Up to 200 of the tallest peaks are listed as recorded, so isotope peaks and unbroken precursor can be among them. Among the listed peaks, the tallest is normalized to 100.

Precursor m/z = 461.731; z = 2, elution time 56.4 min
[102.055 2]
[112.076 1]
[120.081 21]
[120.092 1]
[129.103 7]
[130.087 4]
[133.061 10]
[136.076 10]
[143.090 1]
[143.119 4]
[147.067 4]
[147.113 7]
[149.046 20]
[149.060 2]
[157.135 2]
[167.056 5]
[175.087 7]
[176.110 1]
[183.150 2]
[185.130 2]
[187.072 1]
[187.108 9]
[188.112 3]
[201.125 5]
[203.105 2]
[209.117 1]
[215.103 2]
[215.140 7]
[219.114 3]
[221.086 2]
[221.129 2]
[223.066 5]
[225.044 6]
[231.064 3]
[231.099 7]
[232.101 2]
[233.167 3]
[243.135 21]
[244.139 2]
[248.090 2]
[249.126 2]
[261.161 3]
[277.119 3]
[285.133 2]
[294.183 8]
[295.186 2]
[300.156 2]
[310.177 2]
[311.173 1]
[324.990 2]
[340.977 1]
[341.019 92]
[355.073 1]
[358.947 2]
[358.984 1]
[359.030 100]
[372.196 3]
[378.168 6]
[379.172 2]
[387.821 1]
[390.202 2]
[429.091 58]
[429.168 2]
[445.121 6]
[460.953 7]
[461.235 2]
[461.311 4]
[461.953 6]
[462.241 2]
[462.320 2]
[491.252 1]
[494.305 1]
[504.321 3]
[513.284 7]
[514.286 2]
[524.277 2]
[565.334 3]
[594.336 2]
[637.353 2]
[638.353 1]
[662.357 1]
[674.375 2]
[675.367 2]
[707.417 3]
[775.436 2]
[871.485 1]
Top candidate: TEFLLADN
Reliability: 90%
Next best: none close
Formula: C41H63N9O15 | Cleavages seen: 5 of 7 | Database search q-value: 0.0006 | Observed mass: 921.447 Da | Order not shown by the fragments: T1-E2, L5-A6
Annotated peaks:
102.055: imm(E)
120.081: imm(F)
133.061: y1
203.105: a2
231.064: y2-NH3
231.099: b2
232.101: b2 13C
248.090: y2
378.168: b3
379.172: b3 13C
491.252: b4
675.367: b6

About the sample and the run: Sample source (organism): Saccharomyces cerevisiae. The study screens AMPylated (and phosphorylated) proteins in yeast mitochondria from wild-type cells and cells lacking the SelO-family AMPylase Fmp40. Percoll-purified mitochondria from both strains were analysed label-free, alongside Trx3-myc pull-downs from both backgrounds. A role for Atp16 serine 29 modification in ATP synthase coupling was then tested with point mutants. Experimental condition: material: mitochondria; genotype: wild type; method: Orbitrap Exploris 480, DDA positive mode. Enzymatic digestion was performed using trypsin. Ions fragmented via HCD.